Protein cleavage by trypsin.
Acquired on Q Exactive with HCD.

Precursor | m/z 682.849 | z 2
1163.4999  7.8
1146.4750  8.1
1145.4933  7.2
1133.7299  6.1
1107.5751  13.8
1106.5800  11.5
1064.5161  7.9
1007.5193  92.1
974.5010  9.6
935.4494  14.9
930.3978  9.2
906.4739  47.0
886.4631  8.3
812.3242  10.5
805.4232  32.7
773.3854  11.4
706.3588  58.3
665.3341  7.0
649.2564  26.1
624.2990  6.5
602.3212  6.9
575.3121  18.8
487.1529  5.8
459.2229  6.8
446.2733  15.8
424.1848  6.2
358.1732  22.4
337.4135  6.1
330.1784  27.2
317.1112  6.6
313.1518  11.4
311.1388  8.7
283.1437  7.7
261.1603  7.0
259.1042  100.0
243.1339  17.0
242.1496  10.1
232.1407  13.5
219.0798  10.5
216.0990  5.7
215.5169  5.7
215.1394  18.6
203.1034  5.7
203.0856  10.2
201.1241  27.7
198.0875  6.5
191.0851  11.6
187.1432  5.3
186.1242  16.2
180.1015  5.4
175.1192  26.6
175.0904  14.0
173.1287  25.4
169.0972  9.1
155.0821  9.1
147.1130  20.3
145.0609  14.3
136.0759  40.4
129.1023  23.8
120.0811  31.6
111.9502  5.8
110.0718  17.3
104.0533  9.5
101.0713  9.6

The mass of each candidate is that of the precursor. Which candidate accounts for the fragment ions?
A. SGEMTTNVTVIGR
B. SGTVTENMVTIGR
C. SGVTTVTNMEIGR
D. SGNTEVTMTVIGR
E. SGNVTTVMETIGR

E
Matching the b and y ions to the spectrum gives 3 for A, 4 for B, 3 for C, 5 for D and 13 for E.

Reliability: almost certain
Peak labels: immonium M at 104.05, b2 at 145.06, VT-CO internal at 173.13, y1 at 175.12, TI-CO internal at 187.14, VT internal at 201.12, TT internal at 203.10, TI internal at 215.14, y2 at 232.14, b3 at 259.10, a4 at 330.18, b4 at 358.17, y4 at 446.27, b5 at 459.22, y5 at 575.31, y6 at 706.36, y7 at 805.42, y8 at 906.47, y9 at 1007.52, y10 at 1106.58, y10 isotope at 1107.58